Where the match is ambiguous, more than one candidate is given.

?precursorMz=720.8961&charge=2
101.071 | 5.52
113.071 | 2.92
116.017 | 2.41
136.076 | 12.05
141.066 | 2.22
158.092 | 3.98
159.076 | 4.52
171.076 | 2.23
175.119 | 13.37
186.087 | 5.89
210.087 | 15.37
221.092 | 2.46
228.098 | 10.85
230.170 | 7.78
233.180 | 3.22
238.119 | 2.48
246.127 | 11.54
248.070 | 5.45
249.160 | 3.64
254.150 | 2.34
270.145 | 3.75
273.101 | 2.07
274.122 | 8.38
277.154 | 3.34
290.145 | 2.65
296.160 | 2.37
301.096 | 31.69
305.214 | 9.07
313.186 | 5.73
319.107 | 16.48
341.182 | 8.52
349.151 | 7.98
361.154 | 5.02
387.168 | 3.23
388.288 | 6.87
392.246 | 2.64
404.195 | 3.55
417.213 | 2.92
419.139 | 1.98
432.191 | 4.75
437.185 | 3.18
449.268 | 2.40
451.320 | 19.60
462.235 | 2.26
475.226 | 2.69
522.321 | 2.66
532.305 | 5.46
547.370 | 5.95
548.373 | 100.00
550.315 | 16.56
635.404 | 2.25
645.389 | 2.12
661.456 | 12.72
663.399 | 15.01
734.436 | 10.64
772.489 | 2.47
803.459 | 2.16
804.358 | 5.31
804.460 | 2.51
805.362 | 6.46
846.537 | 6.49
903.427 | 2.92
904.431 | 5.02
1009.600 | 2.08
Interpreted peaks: imm. Q at 101.071, imm. Y at 136.076, b2-H2O at 141.066, internal GQ-CO at 158.092, b2 at 159.076, internal GQ at 186.087, internal YG at 221.092, internal C[+57.0215]L-CO at 246.127, internal SC[+57.0215] at 248.070, internal LY-CO at 249.160, internal C[+57.0215]L at 274.122, internal LY at 277.154, b3-H2O at 301.096, intact tag at 305.214, b3 at 319.107, internal YGQ at 349.151, internal SC[+57.0215]L at 361.154, a4 at 404.195, b4 at 432.191, internal C[+57.0215]LY at 437.185, y1 at 451.320, internal LYGQ at 462.235, y2 at 548.373, y3 at 661.456, y4-NH3 at 772.489, y5 at 846.537, y6 at 1009.600
Interpretation: ASC[+57.0215]LYGQLPK[+304.2071]
Est. probability: 99%
Modifications: carbamidomethylation on C3 and a TMTpro tag on K10
Calculated monoisotopic mass: 1439.7767 Da
Error: +0.6 ppm
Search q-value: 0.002
Organism: Homo sapiens
Measured neutral mass: 1439.778 Da
Stretches of unproven order: A1-S2, G6-Q7

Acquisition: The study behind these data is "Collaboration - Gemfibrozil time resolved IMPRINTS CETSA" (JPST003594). Species sampled: Homo sapiens. The sample: strain: PC3; fraction: 8. Proteolysis was carried out with trypsin. Note that the data were acquired on Q Exactive with HCD fragmentation.